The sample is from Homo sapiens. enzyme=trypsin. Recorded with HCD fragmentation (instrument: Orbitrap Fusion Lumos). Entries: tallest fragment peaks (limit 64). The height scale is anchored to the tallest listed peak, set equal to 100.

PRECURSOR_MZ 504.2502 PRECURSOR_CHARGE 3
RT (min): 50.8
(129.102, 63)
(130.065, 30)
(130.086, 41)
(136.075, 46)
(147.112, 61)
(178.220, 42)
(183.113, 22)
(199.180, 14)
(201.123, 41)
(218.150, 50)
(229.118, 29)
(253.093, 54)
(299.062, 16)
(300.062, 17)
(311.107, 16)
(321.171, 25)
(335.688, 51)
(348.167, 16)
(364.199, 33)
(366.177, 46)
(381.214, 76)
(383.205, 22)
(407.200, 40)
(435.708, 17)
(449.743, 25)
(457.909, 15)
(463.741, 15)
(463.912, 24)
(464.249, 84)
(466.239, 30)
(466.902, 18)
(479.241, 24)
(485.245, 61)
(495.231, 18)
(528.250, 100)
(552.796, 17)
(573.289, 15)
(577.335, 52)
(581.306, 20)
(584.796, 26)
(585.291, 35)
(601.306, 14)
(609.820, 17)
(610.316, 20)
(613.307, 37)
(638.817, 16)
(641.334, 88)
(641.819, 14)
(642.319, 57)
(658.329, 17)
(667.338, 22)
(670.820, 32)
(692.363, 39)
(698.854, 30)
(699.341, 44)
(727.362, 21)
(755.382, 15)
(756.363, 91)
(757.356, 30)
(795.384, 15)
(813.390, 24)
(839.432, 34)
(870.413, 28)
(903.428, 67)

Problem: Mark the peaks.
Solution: 129.102 = y1-H2O | 130.086 = y1-NH3 | 136.075 = immonium Y | 147.112 = y1 | 201.123 = a2 | 218.150 = y2 | 229.118 = b2 | 253.093 = internal-DH | 311.107 = internal-M(+15.99)Y | 321.171 = y5²⁺ | 348.167 = b3-H2O | 366.177 = b3 | 381.214 = y3 | 435.708 = b6²⁺ | 464.249 = y4-CH4SO | 495.231 = internal-DHK(+114.04) | 528.250 = y4 | 573.289 = y8²⁺ | 577.335 = y5-CH4SO | 609.820 = y9-CH4SO²⁺ | 610.316 = y9-CH4SO²⁺+i | 641.334 = y5 | 641.819 = y9²⁺ | 692.363 = y6-CH4SO | 699.341 = y10²⁺ | 755.382 = b5 | 756.363 = y6 | 839.432 = y7-CH4SO | 870.413 = b6 | 903.428 = y7

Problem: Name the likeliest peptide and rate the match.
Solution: LDHK(+114.04)FDLM(+15.99)YAK
Reliability: high

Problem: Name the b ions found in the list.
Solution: b2, b3, b5 and b6.

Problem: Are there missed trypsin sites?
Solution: It has none.

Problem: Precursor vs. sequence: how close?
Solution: Since the calculated m/z is 504.2501, the error works out to +0.1 ppm.

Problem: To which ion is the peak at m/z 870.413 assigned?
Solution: The ion b6 accounts for m/z 870.413: the first 6 residues (LDHKFD), charge 1+.